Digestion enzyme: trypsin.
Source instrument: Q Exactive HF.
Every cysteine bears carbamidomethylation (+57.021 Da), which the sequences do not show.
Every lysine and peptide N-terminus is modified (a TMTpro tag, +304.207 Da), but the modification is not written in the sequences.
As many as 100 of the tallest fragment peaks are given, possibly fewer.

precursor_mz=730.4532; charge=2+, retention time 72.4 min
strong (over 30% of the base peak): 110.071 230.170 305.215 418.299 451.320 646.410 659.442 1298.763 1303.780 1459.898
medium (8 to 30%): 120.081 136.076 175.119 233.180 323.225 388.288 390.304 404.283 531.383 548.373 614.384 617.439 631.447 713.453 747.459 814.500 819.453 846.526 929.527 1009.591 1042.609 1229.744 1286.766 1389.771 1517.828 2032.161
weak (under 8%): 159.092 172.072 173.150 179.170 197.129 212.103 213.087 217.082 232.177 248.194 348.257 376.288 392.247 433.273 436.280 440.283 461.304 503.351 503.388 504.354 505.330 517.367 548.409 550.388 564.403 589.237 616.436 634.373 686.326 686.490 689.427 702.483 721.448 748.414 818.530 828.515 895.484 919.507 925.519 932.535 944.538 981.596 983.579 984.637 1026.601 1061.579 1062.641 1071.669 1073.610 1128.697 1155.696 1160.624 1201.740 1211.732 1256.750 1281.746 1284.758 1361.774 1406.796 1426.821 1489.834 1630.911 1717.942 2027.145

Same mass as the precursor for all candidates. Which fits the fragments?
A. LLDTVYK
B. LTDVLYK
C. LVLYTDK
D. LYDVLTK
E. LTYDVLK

LLDTVYK, option A.

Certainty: 0.99
Peak annotations:
mz,ion
136.076,imm. Y
305.215,cleaved tag
390.304,a1
418.299,b1
451.320,y1
503.388,a2
531.383,b2
614.384,y2
646.410,b3
713.453,y3
721.448,precursor-H2O++
747.459,b4
814.500,y4
818.530,a5
828.515,b5-H2O
846.526,b5
929.527,y5
981.596,a6
1009.591,b6
1042.609,y6
1459.898,precursor